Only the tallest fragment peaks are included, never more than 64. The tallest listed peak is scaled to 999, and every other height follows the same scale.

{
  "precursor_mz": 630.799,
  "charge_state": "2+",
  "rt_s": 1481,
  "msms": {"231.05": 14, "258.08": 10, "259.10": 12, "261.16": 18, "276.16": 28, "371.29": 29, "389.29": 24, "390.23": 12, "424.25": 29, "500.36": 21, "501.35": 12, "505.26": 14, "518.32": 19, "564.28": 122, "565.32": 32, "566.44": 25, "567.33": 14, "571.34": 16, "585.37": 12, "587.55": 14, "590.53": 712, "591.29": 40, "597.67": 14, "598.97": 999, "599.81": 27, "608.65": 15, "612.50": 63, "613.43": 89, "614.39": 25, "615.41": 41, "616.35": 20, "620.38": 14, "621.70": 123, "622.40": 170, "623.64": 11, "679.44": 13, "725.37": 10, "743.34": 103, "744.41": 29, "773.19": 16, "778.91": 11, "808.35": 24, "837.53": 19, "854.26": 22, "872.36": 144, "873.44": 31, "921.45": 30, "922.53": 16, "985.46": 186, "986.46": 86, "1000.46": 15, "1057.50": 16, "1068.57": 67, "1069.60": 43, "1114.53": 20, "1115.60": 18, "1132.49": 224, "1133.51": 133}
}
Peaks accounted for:
261.16	y3
276.16	b2
371.29	b3-18
389.29	b3
424.25	y4
500.36	b4-18
615.41	b5-18
621.70	precursor-18(2+)
743.34	y7
744.41	y7 isotope
854.26	y8-18
872.36	y8
873.44	y8 isotope
985.46	y9
986.46	y9 isotope
1000.46	b8
1057.50	b9
1132.49	y10
1133.51	y10 isotope
Ranked matches: {"KFIEDGM[Oxidation]YGGK": "confident"}
Mods: oxidation on M7
Formula: C56H85N13O18S
Calculated mass: 1259.5856 Da
Share of listed intensity explained: 32%
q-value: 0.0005
Measured neutral mass: 1259.583 Da

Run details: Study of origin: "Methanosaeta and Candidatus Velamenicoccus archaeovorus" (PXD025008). Sample conditions: run type: fraction series; organism: Methanosaeta and Candidatus Velamenicoccus archaeovorus (enrichment culture); material: cells; medium: methanogenic medium with limonene as carbon source; fraction: gel slice 02. The digesting enzyme was trypsin. Data were collected with CID fragmentation on LTQ Orbitrap Velos. MS2 resolution: low (0.5 m/z tolerance).